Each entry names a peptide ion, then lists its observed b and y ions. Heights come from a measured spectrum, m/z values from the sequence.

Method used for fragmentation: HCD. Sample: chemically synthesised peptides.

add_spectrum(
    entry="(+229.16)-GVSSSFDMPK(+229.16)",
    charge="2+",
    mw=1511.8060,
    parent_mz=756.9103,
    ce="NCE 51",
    peaks=[(287.192, 100, "b1"), (376.276, 29, "y1"), (386.260, 40, "b2"), (473.292, 18, "b3"), (473.328, 18, "y2"), (560.324, 18, "b4"), (604.369, 2, "y3"), (647.356, 11, "b5"), (794.425, 4, "b6"), (909.452, 17, "b7")]
)

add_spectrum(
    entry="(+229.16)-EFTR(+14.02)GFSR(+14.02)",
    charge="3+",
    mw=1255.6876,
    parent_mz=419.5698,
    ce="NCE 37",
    peaks=[(189.135, 46, "y1"), (212.121, 1, "y3++"), (276.167, 22, "y2"), (325.690, 6, "y5++"), (359.213, 56, "b1"), (376.214, 8, "y6++"), (417.737, 5, "b5++"), (423.235, 18, "y3"), (449.748, 36, "y7++"), (480.257, 100, "y4"), (491.271, 7, "b6++"), (506.281, 42, "b2"), (534.787, 8, "b7++"), (607.329, 16, "b3")]
)

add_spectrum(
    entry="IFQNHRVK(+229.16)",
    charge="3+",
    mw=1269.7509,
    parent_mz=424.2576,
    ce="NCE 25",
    peaks=[(261.160, 5, "b2"), (316.226, 3, "y3++"), (376.276, 4, "y1"), (384.756, 5, "y4++"), (389.218, 2, "b3"), (398.714, 1, "b6++"), (441.777, 18, "y5++"), (475.344, 2, "y2"), (505.806, 89, "y6++"), (579.341, 100, "y7++")]
)

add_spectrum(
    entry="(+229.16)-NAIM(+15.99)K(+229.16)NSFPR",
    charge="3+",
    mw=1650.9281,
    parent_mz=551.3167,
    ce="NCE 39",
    peaks=[(175.119, 66, "y1"), (272.172, 45, "y2"), (344.213, 69, "b1"), (415.250, 100, "b2"), (419.240, 24, "y3"), (489.290, 31, "y6++"), (528.334, 59, "b3"), (573.839, 17, "b6++"), (617.355, 31, "b7++"), (619.350, 14, "y8++"), (620.315, 17, "y5"), (654.868, 10, "y9++"), (690.889, 28, "b8++"), (739.416, 10, "b9++")]
)

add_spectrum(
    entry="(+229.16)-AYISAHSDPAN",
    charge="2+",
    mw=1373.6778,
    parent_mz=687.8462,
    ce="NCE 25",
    peaks=[(133.061, 14, "y1"), (301.151, 82, "y3"), (416.178, 10, "y4"), (436.745, 12, "b6++"), (480.261, 14, "b7++"), (503.210, 10, "y5"), (537.775, 100, "b8++"), (586.301, 34, "b9++"), (621.819, 89, "b10++"), (735.424, 24, "b5"), (872.483, 22, "b6"), (959.515, 15, "b7"), (1074.542, 52, "b8")]
)

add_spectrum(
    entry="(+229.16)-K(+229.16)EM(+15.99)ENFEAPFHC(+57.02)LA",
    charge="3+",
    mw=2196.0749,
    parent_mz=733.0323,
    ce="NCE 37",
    peaks=[(203.139, 2, "y2"), (294.218, 2, "b1++"), (358.739, 8, "b2++"), (363.170, 6, "y3"), (432.257, 2, "b3++"), (496.778, 4, "b4++"), (500.229, 10, "y4"), (553.799, 16, "b5++"), (587.428, 4, "b1"), (627.334, 23, "b6++"), (691.855, 72, "b7++"), (716.471, 3, "b2"), (727.374, 100, "b8++"), (775.900, 14, "b9++"), (815.387, 2, "y7"), (849.434, 18, "b10++"), (1382.703, 1, "b7"), (1453.740, 2, "b8")]
)